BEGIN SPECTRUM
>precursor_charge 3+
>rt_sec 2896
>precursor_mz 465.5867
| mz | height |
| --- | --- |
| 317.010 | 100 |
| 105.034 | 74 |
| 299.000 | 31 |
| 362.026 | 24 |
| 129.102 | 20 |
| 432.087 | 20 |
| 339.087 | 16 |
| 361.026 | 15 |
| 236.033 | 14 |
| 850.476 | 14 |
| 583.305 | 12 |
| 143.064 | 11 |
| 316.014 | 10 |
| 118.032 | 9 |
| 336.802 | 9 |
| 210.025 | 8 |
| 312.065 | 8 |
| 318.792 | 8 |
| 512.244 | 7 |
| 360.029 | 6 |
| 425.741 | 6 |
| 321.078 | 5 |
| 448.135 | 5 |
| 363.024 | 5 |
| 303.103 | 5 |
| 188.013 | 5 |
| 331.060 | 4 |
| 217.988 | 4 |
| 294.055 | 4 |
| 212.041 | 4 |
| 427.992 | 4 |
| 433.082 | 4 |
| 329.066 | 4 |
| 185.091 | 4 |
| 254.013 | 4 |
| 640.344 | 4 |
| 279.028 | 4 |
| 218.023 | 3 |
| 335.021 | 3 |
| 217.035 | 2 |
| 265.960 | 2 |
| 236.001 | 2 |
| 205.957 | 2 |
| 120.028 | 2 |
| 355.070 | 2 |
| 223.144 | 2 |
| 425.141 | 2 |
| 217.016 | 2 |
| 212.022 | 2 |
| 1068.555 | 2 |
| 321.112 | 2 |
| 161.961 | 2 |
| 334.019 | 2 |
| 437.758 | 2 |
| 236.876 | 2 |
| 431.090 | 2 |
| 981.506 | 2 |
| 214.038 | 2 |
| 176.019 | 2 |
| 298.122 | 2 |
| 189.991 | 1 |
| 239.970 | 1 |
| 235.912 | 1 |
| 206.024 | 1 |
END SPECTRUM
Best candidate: KTPSMPLKSSYR (0.90)
Molecular formula: C61H103N17O18S
Mass error: -0.4 ppm
Intensity explained: 9%
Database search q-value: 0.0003
Protein: LA RNA binding protein, putative (Tc00.1047053511367.60, Q4DYI6)
Neutral mass: 1393.738 Da
Order not fixed by the main ion series: K1-T2, P6-L7, S9-R12
Peak labels:
425.741  y7²⁺
512.244  y4
583.305  y10²⁺
640.344  y5
850.476  y7
981.506  y8
1068.555  y9

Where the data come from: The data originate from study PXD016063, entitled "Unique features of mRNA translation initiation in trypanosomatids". The study's record names Leishmania tarentolae and Trypanosoma cruzi strain CL Brener. Digestion protease: trypsin. Mass spectrometer: Q Exactive.